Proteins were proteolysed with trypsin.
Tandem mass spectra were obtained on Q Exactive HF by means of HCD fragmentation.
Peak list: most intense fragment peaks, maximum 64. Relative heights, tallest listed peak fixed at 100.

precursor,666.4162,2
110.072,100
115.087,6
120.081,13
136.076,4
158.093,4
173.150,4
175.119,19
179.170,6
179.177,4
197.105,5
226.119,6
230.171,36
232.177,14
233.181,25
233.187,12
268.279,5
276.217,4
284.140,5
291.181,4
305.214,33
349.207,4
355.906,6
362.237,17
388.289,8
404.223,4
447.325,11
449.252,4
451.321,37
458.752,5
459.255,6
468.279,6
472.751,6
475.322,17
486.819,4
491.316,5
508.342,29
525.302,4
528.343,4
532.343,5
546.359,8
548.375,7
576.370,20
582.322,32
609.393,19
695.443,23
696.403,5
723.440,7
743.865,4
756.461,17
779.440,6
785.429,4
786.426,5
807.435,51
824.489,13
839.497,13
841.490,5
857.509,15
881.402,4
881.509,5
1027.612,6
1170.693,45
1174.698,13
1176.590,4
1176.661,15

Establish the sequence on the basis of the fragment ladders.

Precursor record: m/z 666.4162 | charge 2+ | neutral mass 1330.818 Da.

y ions, from the C-terminus, starting at water plus a proton (19.018):
y1 451.321: +432.303 = K(+304.21)
y2 508.342: +57.021 = G
y3 609.393: +101.051 = T
y4 756.461: +147.068 = F
y5 857.509: +101.048 = T
Mass difference, last y ion to MH+: 474.32 = possibly A + V, or G + L/I, after taking off the terminal +304.21 (order not shown)

b ions read from the N-terminal end; the starting point is a proton (1.007):
b1 362.237: +361.230 = G with the terminal +304.21
b2 475.322: +113.085 = L/I
b3 576.370: +101.048 = T
b4 723.440: +147.070 = F
b5 824.489: +101.049 = T
b6 881.509: +57.020 = G
Delta mass, final b ion to full peptide (MH+ minus water): 432.31 = K(+304.21)

The peptide in the match is (tmtpro)-GLTFTGK(tmtpro), at 1330.811 Da by calculation. The ladders do not distinguish L from I.

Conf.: high
Ion assignments:
- 120.08: imm. F
- 305.21: cleaved tag
- 362.24: b1
- 447.33: a2
- 451.32: y1
- 475.32: b2
- 491.32: y2-NH3
- 508.34: y2
- 548.38: a3
- 576.37: b3
- 609.39: y3
- 695.44: a4
- 723.44: b4
- 756.46: y4
- 824.49: b5
- 839.50: y5-H2O
- 857.51: y5
- 881.51: b6